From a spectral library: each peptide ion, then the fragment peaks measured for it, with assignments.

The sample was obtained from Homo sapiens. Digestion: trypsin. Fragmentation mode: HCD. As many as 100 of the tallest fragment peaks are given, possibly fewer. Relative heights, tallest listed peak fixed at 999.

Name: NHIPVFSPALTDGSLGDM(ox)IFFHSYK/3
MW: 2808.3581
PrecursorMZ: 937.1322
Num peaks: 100
110.072 64 immonium H
120.081 68 immonium F
129.102 54 y1-H2O
130.086 16 y1-NH3
136.076 39 immonium Y
141.102 21 internal-PA-CO
147.113 26 y1
169.097 52 internal-PA
169.134 102 internal-PV-CO
183.149 19 internal-IP-CO
185.092 15 internal-SP
197.129 123 internal-PV
198.481 26
207.088 17 internal-HS-H2O
211.144 17 internal-IP
217.072 20
223.156 15
224.114 42 a2
225.098 15 internal-HS
235.083 264 b2-NH3
235.108 24 internal-FS
252.109 999 b2
256.129 37 internal-SPA
279.145 14
282.181 37 internal-PAL
284.160 16
302.161 23
306.156 17
310.176 29 y2
319.188 18
330.156 47
344.197 75 internal-PVF
347.183 110 b3-H2O
348.167 102 b3-NH3
350.236 16
365.193 685 b3
365.219 20
369.213 22 internal-SPAL
383.229 21 internal-PALT
386.207 14
389.206 24 b7-H2O++
397.208 100 y3
403.198 20 internal-FSPA
403.234 22
413.218 38
431.229 95 internal-PVFS
446.738 21 b8++
482.257 27 b9++
498.256 44 internal-PALTD
516.256 22 y4-H2O
516.282 14
528.282 16 internal-PVFSP
534.267 129 y4
561.315 24 b5
571.325 13
599.319 56 internal-PVFSPA
624.299 14
681.336 89 y5
684.408 20
708.383 37 b6
712.403 55
777.403 38 b7-H2O
795.412 50 b7
813.451 16
828.404 100 y6
915.525 70
928.481 29
941.489 31 y7
963.506 76 b9
975.985 20 y18-CH4SO++
976.486 28 y18-CH4SO++ isotope
998.977 13 y18-H2O++
1007.983 48 y18++
1019.499 13 y19-CH4SO++
1024.525 32 y8-CH4SO
1051.501 17 y19++
1076.589 35 b10
1088.525 37 y8
1125.037 14 y20++
1139.552 17 y9-CH4SO
1191.093 24 y22-CH4SO++
1191.597 44 y22-CH4SO++ isotope
1196.574 78 y10-CH4SO
1203.549 19 y9
1223.095 49 y22++
1260.572 97 y10
1309.660 17 y11-CH4SO
1373.656 27 y11
1396.693 16 y12-CH4SO
1418.705 14 b14-H2O
1453.710 38 y13-CH4SO
1460.686 16 y12
1517.710 56 y13
1568.740 20 y14-CH4SO
1569.742 23 y14-CH4SO isotope
1632.734 24 y14
1669.787 32 y15-CH4SO
1733.786 42 y15
1950.962 13 y18-CH4SO
2014.957 16 y18
Confidence: high